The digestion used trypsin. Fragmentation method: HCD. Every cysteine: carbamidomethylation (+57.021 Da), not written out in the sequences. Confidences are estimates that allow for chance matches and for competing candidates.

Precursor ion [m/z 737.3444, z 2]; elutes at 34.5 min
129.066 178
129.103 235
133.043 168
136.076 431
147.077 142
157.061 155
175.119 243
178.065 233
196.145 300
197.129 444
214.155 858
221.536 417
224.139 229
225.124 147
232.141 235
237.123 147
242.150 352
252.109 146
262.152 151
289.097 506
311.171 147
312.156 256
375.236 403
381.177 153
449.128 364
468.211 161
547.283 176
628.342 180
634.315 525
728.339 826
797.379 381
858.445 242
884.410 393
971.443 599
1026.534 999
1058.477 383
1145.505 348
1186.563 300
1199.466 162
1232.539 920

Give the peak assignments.
  136.076 imm. Y
  175.119 y1
  214.155 a2
  224.139 b2-18
  225.124 b2-17
  242.150 b2
  262.152 y2
  311.171 b3-18
  312.156 b3-17
  375.236 y3
  547.283 y5
  634.315 y6
  728.339 precursor-18^2
  797.379 y7
  884.410 y8
  971.443 y9
  1058.477 y10
  1145.505 y11
  1232.539 y12

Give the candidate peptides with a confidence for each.
QLSSSSSYSGDISR
Match probability: 0.99